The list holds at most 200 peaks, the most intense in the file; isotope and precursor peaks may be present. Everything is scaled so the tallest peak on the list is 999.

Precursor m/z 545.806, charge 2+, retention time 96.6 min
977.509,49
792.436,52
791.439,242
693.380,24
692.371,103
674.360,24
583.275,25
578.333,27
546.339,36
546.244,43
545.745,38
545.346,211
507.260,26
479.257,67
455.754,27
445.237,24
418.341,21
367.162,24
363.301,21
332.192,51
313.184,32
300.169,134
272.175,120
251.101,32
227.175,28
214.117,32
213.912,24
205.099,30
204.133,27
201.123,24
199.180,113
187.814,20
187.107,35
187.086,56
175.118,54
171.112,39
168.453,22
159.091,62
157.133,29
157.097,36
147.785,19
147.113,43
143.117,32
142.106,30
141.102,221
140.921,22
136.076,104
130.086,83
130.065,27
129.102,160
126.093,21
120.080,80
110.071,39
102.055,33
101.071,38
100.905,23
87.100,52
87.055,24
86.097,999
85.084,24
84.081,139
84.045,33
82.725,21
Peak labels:
147.113,y1 +K
332.192,y3 +GQ
479.257,y4 +F
578.333,y5 +V
692.371,y6 +N
791.439,y7 +V
977.509,y8 +W
300.169,b2 +IW
129.102,y1-H2O
130.086,y1-NH3
272.175,a2
205.099,int(FG)
214.117,int(VN)
313.184,int(VNV)
84.045,immonium Q-NH3
84.081,immonium K-NH3
86.097,immonium L/I
87.055,immonium N
101.071,immonium Q
120.080,immonium F
159.091,immonium W
85.084,immonium K-NH3 iso1
87.100,immonium L/I iso1
693.380,y6 iso1
792.436,y7 iso1
Peptide call: IWVNVFGQK (0.99)
Modified residues: none; Elemental formula: C53H79N13O12; Intensity explained: 62%; Backbone bonds with an ion: 7 of 8; Source protein: Iron-sulfur-binding reductase (BATR1942_16550, A0ABN3ZG55); Stretches of unproven order: G7-Q8

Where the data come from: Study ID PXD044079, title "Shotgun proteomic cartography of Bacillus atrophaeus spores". Species of origin: Bacillus atrophaeus ATCC 9372. Recorded for this sample: strain: ATCC 9372; material: spores; extract: SDS-PAGE single band, trypsin digest. The enzyme used for digestion was trypsin. The data come from Q Exactive HF.